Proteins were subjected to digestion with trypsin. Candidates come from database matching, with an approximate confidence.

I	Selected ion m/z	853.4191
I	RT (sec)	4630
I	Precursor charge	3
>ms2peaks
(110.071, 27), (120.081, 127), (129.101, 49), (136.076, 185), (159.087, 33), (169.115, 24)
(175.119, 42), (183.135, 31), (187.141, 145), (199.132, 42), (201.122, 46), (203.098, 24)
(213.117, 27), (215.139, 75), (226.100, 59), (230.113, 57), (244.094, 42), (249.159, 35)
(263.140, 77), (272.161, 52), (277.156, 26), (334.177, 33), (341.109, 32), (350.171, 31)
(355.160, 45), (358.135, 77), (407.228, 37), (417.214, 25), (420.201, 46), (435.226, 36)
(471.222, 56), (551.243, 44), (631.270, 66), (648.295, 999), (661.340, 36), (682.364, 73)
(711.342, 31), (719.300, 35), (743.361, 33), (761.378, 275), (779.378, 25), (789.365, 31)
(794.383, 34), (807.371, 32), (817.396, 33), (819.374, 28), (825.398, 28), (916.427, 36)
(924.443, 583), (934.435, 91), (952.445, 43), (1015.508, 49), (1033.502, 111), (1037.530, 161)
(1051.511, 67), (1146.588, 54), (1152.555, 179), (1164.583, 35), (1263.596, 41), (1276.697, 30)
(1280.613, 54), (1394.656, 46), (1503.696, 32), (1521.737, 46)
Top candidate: TLGYLMDGTVLNQDIYIPMGGMR (almost certain)
Modified residues: none
Precursor error: -0.9 ppm
Intensity explained: 77%
Matched peaks:
Y immonium: 136.08
y1: 175.12
a2: 187.14
TV internal: 201.12
b2: 215.14
QD internal: 244.09
YL-CO internal: 249.16
b3: 272.16
YL internal: 277.16
LGY internal: 334.18
NQD internal: 358.14
a4: 407.23
b4-H2O: 417.21
y4: 420.20
b4: 435.23
LNQD internal: 471.22
y5: 551.24
y6-NH3: 631.27
y6: 648.30
b6-H2O: 661.34
y7: 761.38
b7: 794.38
y8: 924.44
b9-H2O: 934.44
b9: 952.45
b10-H2O: 1033.50
y9: 1037.53
b10: 1051.51
b11-H2O: 1146.59
y10: 1152.56
b11: 1164.58
y11-NH3: 1263.60
y11: 1280.61
y12: 1394.66
b14-H2O: 1503.70
b14: 1521.74